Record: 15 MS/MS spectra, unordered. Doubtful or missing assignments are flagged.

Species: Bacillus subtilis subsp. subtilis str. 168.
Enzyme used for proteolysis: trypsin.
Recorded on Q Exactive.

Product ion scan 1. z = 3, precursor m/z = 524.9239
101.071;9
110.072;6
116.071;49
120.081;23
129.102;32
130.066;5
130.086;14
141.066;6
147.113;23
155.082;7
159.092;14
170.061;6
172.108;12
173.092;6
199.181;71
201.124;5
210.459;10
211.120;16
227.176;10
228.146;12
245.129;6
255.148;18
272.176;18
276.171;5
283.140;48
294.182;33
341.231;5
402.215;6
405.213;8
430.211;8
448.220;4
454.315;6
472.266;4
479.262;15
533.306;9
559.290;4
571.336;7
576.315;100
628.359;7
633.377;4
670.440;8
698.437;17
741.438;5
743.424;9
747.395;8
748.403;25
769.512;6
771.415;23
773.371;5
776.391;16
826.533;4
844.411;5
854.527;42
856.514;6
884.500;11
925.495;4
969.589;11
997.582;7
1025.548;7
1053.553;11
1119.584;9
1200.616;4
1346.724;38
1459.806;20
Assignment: MAAQDVLAGPE(+14.02)AEEK 0.15; MAAQDVLAGPEAE(+14.02)EK 0.15; MAAQDVLAGPEAEE(+14.02)K 0.15
Fragment matches (best match): 101.071 imm Q; 129.102 y1-H2O; 130.066 y2-NH3^2; 130.086 y1-NH3; 147.113 y1; 773.371 y7; 844.411 y8

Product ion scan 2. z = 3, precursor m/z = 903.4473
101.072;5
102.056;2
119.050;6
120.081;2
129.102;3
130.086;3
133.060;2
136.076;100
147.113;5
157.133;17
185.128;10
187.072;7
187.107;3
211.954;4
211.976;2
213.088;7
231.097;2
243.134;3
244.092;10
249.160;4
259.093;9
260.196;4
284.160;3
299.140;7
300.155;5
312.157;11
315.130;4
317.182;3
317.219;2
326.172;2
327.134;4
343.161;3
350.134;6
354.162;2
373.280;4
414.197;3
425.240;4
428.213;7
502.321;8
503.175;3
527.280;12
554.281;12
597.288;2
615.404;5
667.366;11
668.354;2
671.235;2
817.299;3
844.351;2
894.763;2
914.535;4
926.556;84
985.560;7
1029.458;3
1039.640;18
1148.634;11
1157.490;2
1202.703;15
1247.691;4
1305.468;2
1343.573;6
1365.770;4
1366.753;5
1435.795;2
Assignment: AIDQVSNDN(+0.98)AQGEYYLPDVIEILK 0.50; AIDQVSN(+0.98)DNAQGEYYLPDVIEILK 0.40
Fragment matches (best match): 101.072 imm Q; 102.056 imm E; 129.102 y1-H2O; 130.086 y1-NH3; 136.076 imm Y; 147.113 y1; 157.133 a2; 185.128 b2; 187.072 int N(+0.98)A; 187.107 int VS; 213.088 int PD; 243.134 int IE; 244.092 int DQ; 260.196 y2; 299.140 int YY-CO; 300.155 b3; 312.157 int PDV; 315.130 int N(+0.98)AQ; 326.172 int LPD; 327.134 int YY; 343.161 int DQV; 350.134 int GEY; 373.280 y3; 425.240 int LPDV; 428.213 b4; 502.321 y4; 527.280 b5; 554.281 int PDVIE; 597.288 b6-NH3; 615.404 y5; 667.366 int PDVIEI; 926.556 y8; 1029.458 b10; 1039.640 y9; 1157.490 b11; 1202.703 y10; 1343.573 b13; 1365.770 y11

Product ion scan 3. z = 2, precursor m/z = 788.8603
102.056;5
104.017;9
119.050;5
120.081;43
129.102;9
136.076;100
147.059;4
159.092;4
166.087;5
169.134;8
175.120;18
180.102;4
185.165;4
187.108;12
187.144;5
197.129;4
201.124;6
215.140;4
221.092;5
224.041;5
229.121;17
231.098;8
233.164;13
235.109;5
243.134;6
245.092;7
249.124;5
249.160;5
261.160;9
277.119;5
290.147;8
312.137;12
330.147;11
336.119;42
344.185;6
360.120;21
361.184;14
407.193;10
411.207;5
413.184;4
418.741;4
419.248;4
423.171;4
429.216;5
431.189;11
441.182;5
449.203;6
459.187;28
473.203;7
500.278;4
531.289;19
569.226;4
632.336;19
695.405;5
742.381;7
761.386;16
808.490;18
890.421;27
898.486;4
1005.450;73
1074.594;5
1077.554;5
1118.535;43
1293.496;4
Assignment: N(-17.03)FDVLDEETGLADR 0.70
Fragment matches: 102.056 imm E; 120.081 imm F; 175.120 y1; 201.124 int LD-CO; 229.121 int LD; 231.098 int ET; 245.092 b2; 290.147 y2; 360.120 b3; 361.184 y3; 441.182 b4-H2O; 459.187 b4; 531.289 y5; 632.336 y6; 761.386 y7; 890.421 y8; 1005.450 y9; 1118.535 y10

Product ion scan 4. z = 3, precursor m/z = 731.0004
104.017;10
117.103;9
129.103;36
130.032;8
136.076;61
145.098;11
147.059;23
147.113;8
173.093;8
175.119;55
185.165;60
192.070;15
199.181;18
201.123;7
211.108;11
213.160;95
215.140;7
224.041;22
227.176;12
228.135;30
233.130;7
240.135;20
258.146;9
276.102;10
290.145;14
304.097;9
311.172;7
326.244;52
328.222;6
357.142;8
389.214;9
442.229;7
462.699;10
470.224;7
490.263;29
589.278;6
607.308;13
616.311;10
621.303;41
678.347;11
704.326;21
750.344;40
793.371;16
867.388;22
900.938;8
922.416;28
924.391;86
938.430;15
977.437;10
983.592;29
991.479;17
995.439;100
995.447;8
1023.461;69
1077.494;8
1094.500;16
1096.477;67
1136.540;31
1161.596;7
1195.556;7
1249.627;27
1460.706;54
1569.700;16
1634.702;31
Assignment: KEEGPYYAGVTAC[+71.0371]EMTVDR as its M+1 isotope 0.90
Fragment matches: 136.076 imm Y; 145.098 int TA-CO; 173.093 int TA; 175.119 y1; 201.123 int VT; 228.135 int AGV; 240.135 b2-H2O; 258.146 b2; 276.102 int C[+71.0371]E-CO; 290.145 y2; 304.097 int C[+71.0371]E; 389.214 y3; 462.699 y7^2; 490.263 y4; 589.278 b11-H2O^2; 621.303 y5; 704.326 b6; 750.344 y6; 867.388 b7; 924.391 y7; 938.430 b8; 977.437 b9-H2O; 995.439 y8; 995.447 b9; 1077.494 b10-NH3; 1096.477 y9; 1195.556 b11; 1569.700 b14

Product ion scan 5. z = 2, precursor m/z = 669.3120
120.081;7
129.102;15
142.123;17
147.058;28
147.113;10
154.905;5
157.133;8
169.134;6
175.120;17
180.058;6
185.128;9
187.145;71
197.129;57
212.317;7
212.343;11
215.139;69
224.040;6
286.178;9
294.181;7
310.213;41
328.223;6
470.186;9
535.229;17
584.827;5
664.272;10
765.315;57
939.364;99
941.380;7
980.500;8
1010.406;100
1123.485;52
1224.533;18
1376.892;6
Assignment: ITLAC[+71.0371]TEC[+71.0371]GER 0.90
Fragment matches: 157.133 int LA-CO; 175.120 y1; 185.128 int LA; 187.145 a2; 197.129 b2-H2O; 215.139 b2; 286.178 int TLA; 310.213 b3-H2O; 328.223 b3; 470.186 y7^2; 535.229 y4; 664.272 y5; 765.315 y6; 939.364 y7; 1010.406 y8; 1123.485 y9; 1224.533 y10

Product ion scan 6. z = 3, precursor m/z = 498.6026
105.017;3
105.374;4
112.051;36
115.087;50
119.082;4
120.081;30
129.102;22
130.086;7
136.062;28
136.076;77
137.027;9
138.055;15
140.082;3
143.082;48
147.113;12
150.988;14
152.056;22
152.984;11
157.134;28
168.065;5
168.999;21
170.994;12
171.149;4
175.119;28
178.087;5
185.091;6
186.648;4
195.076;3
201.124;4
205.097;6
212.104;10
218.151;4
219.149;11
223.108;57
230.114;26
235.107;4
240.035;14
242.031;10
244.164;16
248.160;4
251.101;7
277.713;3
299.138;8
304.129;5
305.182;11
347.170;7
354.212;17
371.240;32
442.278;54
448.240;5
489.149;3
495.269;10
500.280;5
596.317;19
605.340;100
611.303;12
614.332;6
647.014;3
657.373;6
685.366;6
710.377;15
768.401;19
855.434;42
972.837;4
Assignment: RTPASTAVVYE(+14.02)GTK 0.75
Fragment matches: 129.102 y1-H2O; 130.086 y1-NH3; 136.076 imm Y; 147.113 y1; 248.160 y2; 305.182 y3; 448.240 y4; 495.269 b5-H2O; 596.317 b6-H2O; 611.303 y5; 685.366 b7; 710.377 y6

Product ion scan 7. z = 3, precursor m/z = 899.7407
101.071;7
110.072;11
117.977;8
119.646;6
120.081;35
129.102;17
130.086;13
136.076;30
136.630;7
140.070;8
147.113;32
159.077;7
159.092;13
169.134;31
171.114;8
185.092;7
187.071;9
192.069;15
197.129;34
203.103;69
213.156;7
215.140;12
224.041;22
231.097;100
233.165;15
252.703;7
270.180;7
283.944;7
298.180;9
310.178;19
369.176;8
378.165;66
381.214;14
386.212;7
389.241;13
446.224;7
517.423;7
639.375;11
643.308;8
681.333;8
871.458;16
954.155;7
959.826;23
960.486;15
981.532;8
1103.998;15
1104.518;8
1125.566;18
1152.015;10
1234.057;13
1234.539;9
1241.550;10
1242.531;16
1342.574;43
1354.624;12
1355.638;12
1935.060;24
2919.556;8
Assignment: TEFLYMGRDQ(+0.98)LPTEDEQFDAYK 0.80
Fragment matches: 101.071 imm Q; 120.081 imm F; 129.102 y1-H2O; 130.086 y1-NH3; 136.076 imm Y; 147.113 y1; 159.077 int DA-CO; 187.071 int DA; 203.103 a2; 231.097 b2; 310.178 y2; 378.165 b3; 381.214 y3; 643.308 y5; 1152.015 y19-NH3^2; 1234.057 y20^2; 1242.531 b10; 1342.574 y11; 1355.638 b11

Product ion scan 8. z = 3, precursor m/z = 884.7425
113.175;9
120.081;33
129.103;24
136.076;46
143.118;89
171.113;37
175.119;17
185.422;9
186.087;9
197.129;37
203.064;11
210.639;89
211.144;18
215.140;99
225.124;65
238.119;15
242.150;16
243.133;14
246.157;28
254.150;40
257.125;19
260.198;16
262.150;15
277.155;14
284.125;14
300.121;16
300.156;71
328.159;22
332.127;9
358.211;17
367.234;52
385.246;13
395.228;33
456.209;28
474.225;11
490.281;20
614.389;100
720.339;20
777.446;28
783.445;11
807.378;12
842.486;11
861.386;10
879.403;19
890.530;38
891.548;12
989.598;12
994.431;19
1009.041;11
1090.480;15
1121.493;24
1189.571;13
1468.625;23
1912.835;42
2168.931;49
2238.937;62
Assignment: ELGIAANAMEALCDQKDEMEMIAR 0.90
Fragment matches: 175.119 y1; 215.140 a2; 225.124 b2-H2O; 242.150 int GIA; 243.133 b2; 246.157 y2; 257.125 int AAN; 300.156 b3; 328.159 int AANA; 332.127 int AME; 395.228 b4-H2O; 490.281 y4; 861.386 y7-H2O; 879.403 y7; 994.431 y8; 1468.625 y12; 1912.835 y16; 2168.931 y19

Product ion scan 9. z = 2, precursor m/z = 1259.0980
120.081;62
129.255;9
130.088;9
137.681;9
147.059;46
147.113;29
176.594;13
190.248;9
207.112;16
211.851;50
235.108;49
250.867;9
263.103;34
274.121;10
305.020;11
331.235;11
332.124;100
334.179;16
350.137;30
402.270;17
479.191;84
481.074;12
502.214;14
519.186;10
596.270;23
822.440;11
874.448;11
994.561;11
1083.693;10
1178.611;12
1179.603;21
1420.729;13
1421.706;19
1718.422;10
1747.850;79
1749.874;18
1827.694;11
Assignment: DFSFVC[+71.0371]PTELEDLQEQYAALK 0.90
Fragment matches: 120.081 imm F; 130.088 y1-NH3; 147.113 y1; 235.108 a2; 263.103 b2; 274.121 int VC[+71.0371]; 331.235 y3; 332.124 b3-H2O; 334.179 int SFV; 350.137 b3; 402.270 y4; 479.191 b4-H2O; 596.270 b5; 822.440 y7; 874.448 y15^2; 1178.611 y10; 1420.729 y12; 1747.850 y15

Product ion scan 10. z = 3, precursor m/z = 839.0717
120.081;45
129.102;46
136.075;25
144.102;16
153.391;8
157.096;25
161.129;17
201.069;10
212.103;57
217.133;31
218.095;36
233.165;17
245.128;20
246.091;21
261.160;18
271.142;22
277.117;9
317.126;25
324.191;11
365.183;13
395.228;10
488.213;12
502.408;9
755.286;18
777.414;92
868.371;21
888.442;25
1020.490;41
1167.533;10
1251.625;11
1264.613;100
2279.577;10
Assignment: unidentified

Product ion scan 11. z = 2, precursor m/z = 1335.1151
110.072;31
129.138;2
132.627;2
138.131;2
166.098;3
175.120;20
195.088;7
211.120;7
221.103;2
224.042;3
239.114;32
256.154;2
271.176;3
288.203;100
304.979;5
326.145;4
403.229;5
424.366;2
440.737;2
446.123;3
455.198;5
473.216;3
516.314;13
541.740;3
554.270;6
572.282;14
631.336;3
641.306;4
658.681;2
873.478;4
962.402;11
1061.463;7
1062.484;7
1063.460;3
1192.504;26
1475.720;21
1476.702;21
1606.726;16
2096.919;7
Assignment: HTSFVSC[+71.0371]EVMPEFNDEIDIDIR as its M+2 isotope 0.90
Fragment matches: 110.072 imm H; 175.120 y1; 211.120 a2; 221.103 b2-H2O; 239.114 b2; 271.176 y2-NH3; 288.203 y2; 326.145 b3; 403.229 y3; 455.198 b4-H2O; 473.216 b4; 516.314 y4; 554.270 b5-H2O; 572.282 b5; 631.336 y5; 641.306 b6-H2O; 873.478 y7; 962.402 b8; 1061.463 b9; 1192.504 b10; 1475.720 y12; 1606.726 y13

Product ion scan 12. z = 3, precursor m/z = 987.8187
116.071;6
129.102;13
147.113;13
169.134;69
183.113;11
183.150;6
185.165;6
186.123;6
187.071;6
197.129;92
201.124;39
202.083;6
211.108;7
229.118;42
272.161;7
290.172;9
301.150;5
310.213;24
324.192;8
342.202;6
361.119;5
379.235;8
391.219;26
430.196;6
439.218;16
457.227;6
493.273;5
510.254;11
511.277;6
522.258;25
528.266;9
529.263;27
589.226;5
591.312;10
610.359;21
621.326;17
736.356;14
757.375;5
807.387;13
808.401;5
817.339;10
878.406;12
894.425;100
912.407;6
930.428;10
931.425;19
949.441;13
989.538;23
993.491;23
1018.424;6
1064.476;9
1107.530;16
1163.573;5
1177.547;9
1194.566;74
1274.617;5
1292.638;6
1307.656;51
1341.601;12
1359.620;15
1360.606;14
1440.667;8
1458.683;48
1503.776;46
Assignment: none found

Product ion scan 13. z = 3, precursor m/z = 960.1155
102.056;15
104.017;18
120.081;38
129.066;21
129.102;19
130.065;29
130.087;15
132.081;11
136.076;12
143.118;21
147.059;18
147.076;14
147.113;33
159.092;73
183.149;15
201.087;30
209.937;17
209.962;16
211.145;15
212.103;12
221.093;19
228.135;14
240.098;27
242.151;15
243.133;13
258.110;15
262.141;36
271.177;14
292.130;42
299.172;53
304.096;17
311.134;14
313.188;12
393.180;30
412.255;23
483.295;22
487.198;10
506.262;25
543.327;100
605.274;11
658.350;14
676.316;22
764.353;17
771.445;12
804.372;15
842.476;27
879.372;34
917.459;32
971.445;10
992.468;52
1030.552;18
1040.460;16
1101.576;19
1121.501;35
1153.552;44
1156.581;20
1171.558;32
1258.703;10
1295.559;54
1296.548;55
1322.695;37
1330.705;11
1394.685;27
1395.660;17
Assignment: EQAEELRN[+0.9840]SLIEAVC[+71.0371]ELDEELMDK 0.85
Fragment matches: 102.056 a1; 129.102 y1-H2O; 130.087 y1-NH3; 147.113 y1; 240.098 b2-H2O; 258.110 b2; 262.141 y2; 311.134 b3-H2O; 393.180 y3; 506.262 y4; 764.353 y6; 879.372 y7; 971.445 b8; 992.468 y8; 1040.460 b9-H2O; 1121.501 y9; 1153.552 b10-H2O; 1171.558 b10; 1295.559 y10; 1395.660 b12-H2O

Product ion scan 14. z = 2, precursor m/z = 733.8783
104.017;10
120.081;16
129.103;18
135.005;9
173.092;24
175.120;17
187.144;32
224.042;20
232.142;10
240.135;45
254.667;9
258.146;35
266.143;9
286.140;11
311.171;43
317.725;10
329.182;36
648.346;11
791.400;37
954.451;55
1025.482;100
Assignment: GVTAIAYE(+14.02)TVSEGR 0.65; GVTAIAYETVSE(+14.02)GR 0.20
Fragment matches (best match): 129.103 a2; 173.092 int TA; 175.120 y1; 232.142 y2; 240.135 b3-H2O; 258.146 b3; 311.171 b4-H2O; 329.182 b4; 791.400 y7; 954.451 y8; 1025.482 y9

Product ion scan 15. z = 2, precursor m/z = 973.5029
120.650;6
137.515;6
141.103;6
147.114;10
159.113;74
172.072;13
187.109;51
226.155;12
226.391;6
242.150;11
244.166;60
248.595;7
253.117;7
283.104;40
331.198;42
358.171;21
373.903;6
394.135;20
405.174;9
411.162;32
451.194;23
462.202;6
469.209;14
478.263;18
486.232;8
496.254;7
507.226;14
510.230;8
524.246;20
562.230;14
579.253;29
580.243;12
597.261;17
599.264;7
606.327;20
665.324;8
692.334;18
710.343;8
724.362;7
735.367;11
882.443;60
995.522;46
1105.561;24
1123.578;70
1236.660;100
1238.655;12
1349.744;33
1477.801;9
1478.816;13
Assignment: SVNGQ(-17.03)QIIQLFEQFSPK 0.60; SVN(-17.03)GQQIIQLFEQFSPK 0.10
Fragment matches (best match): 147.114 y1; 159.113 a2; 172.072 int NG; 187.109 b2; 226.155 y2-H2O; 242.150 int QI; 244.166 y2; 283.104 int NGQ(-17.03); 331.198 y3; 358.171 b4; 405.174 int FEQ; 411.162 int NGQ(-17.03)Q; 451.194 b5-H2O; 469.209 b5; 478.263 y4; 579.253 b6-H2O; 580.243 b6-NH3; 597.261 b6; 606.327 y5; 692.334 b7-H2O; 710.343 b7; 735.367 y6; 882.443 y7; 995.522 y8; 1105.561 y9-H2O; 1123.578 y9; 1236.660 y10; 1349.744 y11; 1477.801 y12; 1478.816 y12 M+1